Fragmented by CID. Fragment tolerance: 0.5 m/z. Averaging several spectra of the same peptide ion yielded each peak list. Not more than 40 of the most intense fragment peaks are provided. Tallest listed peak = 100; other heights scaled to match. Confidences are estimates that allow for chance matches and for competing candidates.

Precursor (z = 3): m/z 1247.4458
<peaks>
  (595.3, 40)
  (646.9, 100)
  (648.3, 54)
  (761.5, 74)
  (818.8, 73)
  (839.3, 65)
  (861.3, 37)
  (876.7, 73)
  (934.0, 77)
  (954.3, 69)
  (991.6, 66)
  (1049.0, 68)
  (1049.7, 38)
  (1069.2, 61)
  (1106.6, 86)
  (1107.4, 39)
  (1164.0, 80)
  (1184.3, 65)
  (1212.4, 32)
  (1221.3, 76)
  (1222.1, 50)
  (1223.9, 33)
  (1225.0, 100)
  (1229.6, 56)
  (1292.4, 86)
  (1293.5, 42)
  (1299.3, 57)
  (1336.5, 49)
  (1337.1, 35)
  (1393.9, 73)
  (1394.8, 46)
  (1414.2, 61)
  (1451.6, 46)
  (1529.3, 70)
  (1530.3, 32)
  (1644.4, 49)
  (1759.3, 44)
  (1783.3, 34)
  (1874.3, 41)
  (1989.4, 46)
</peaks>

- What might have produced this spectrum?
  1. RGHEDEDDDDDDDDDDDDDNDGGSTENVHQAHR, probability 99%

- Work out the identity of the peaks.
    648.3 y5
  861.3 y7
  1292.4 y12
  646.9 y12++
  761.5 y14++
  818.8 y15++
  876.7 y16++
  934.0 y17++
  991.6 y18++
  1049.0 y19++
  1106.6 y20++
  1164.0 y21++
  1221.3 y22++
  1336.5 y24++
  1393.9 y25++
  1451.6 y26++
  595.3 b5
  839.3 b7
  954.3 b8
  1069.2 b9
  1184.3 b10
  1299.3 b11
  1414.2 b12
  1529.3 b13
  1644.4 b14
  1759.3 b15
  1874.3 b16
  1989.4 b17
  1225.0 b21++
  1783.3 b32++
  1293.5 y12 M+1
  1530.3 b13 M+1

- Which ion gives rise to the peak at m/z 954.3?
  m/z 954.3 represents b8, namely the first 8 residues (RGHEDEDD), charge 1+.

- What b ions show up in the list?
  b5, b7, b8, b9, b10, b11, b12, b13, b14, b15, b16, b17, b21 and b32.

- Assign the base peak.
  m/z 646.9: y12++, the last 12 residues (GGSTENVHQAHR), charge 2+.

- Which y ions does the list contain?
  y5, y7, y12, y14, y15, y16, y17, y18, y19, y20, y21, y22, y24, y25 and y26.